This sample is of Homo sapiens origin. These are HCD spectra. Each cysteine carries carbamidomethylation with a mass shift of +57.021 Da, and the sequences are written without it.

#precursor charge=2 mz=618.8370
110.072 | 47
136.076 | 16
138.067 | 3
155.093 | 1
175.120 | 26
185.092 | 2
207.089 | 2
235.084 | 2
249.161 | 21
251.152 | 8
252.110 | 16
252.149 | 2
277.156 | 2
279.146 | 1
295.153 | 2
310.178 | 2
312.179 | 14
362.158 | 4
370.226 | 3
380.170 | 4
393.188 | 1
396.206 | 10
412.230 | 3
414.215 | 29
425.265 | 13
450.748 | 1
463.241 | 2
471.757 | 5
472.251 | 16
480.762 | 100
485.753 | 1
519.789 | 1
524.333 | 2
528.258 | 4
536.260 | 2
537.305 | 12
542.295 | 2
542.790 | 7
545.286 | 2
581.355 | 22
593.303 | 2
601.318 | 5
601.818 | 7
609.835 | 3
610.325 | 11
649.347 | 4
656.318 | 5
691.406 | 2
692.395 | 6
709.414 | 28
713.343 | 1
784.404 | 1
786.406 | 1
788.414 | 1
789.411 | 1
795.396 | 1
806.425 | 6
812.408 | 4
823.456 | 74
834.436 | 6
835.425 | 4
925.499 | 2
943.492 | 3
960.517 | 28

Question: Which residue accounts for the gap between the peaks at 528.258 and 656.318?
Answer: The spacing comes out at 128.060. That corresponds to glutamine (Q), residue mass 128.059.

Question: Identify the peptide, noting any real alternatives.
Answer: YLHNQGVIHR 99%

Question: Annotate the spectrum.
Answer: imm H at 110.072 | imm Y at 136.076 | y1 at 175.120 | a2 at 249.161 | internal LH at 251.152 | internal HN at 252.110 | b2 at 277.156 | y2-NH3 at 295.153 | y2 at 312.179 | internal HNQ at 380.170 | b3-H2O at 396.206 | y7^2+ at 412.230 | b3 at 414.215 | y3 at 425.265 | y8-NH3^2+ at 472.251 | y8^2+ at 480.762 | y4 at 524.333 | b4 at 528.258 | y9^2+ at 537.305 | y5 at 581.355 | precursor-H2O^2+ at 609.835 | precursor-NH3^2+ at 610.325 | b5 at 656.318 | y6 at 709.414 | b6 at 713.343 | y7-NH3 at 806.425 | b7 at 812.408 | y7 at 823.456 | b8 at 925.499 | y8-NH3 at 943.492 | y8 at 960.517

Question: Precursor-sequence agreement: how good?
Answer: Expected m/z 618.8334; deviation +5.7 ppm.